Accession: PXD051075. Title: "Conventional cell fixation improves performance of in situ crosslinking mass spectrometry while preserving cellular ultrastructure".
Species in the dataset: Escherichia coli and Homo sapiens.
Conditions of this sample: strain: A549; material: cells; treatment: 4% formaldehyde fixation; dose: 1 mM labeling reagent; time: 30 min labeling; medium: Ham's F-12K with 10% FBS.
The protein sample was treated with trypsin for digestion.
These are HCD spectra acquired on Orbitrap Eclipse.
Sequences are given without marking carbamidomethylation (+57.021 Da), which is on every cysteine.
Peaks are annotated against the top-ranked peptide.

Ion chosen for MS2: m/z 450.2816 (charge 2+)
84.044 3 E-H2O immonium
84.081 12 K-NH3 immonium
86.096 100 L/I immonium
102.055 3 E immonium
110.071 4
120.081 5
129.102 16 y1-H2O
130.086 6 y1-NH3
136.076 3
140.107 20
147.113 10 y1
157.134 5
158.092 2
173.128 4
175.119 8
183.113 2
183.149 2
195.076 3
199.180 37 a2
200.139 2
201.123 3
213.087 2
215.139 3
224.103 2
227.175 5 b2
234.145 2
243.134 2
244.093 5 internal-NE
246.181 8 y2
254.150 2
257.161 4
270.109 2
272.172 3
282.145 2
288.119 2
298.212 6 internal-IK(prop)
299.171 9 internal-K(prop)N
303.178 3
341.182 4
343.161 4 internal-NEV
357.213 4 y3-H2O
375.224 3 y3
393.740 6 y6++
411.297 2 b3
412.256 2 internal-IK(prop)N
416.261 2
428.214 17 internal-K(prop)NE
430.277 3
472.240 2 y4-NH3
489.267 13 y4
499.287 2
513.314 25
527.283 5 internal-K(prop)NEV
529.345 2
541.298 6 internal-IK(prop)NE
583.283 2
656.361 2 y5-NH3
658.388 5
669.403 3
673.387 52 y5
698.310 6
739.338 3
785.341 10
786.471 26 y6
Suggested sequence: IIK(prop)NEVK [probable, 90%]
Molecular formula: C41H74N10O12 | Error: -0.1 ppm | Backbone bonds with an ion: 6 of 6 | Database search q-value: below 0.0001 | From protein: Large ribosomal subunit protein eL14 (RPL14, P50914) | Measured neutral mass: 898.549 Da | Stretches of unproven order: none